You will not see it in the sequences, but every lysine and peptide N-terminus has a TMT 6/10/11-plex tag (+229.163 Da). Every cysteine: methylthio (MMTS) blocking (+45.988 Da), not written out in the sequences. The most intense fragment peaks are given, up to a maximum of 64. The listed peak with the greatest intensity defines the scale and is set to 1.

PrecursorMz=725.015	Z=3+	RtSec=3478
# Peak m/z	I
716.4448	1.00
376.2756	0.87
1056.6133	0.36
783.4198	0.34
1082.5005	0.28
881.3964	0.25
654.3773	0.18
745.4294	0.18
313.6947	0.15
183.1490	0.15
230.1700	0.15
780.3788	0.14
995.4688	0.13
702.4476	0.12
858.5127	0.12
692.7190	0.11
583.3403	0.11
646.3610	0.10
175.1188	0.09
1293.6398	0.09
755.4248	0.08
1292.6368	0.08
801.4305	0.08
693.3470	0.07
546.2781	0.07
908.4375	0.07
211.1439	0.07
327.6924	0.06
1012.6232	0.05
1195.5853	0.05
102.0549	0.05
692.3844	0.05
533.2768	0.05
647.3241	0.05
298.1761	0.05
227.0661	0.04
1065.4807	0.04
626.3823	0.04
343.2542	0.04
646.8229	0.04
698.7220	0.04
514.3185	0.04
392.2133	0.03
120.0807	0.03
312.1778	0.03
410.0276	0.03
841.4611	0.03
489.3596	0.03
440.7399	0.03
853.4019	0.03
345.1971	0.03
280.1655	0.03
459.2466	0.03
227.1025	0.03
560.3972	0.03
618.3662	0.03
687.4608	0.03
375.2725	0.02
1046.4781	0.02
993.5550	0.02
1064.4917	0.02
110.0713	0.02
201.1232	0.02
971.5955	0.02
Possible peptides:
1. LGGGS(ph)AEPLSSQSFSFHR - 99%
Mods: phosphorylation on S5
Chemical formula: C89[13C]4H143N25[15N]O32P
Calculated monoisotopic mass: 2172.0204 Da
Backbone bonds with an ion: 13 of 17
From protein: Beta-1-syntrophin (Sntb1, Q99L88)
Protein positions: 221-238
Measured neutral mass: 2172.023 Da
Residues the ladder does not order: S5-E7
Peaks accounted for: 783.42 -> b_7-H3PO4, 1082.50 -> y_9, 881.40 -> b_7, 654.38 -> b_6-H3PO4, 230.17 -> cleaved tag, 780.38 -> y_6, 995.47 -> y_8, 583.34 -> b_5-H3PO4, 175.12 -> y_1, 1293.64 -> y_11 isotope, 1292.64 -> y_11, 693.35 -> y_5, 546.28 -> y_4, 908.44 -> y_7, 1195.59 -> y_10, 102.05 -> imm. E, 647.32 -> y_11 2+ isotope, 298.18 -> internal PLS, 1065.48 -> y_9-NH3, 343.25 -> b_1, 646.82 -> y_11 2+, 514.32 -> b_4, 120.08 -> imm. F, 312.18 -> y_2, 853.40 -> a_7, 280.17 -> internal PLS-H2O, 459.25 -> y_3, 993.56 -> b_9-H3PO4, 1064.49 -> y_9-H2O, 110.07 -> imm. H

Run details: This sample is of Mus musculus origin. Sample details: strain: C57BL/6J; material: quadriceps muscle; extract: TiO2 phosphopeptide enrichment (acetyl-lysine flow-through); sex: female; mixed groups: young, aged, aged + Corylin, pooled reference. Cleaved with trypsin. MS instrument: Orbitrap Fusion Lumos.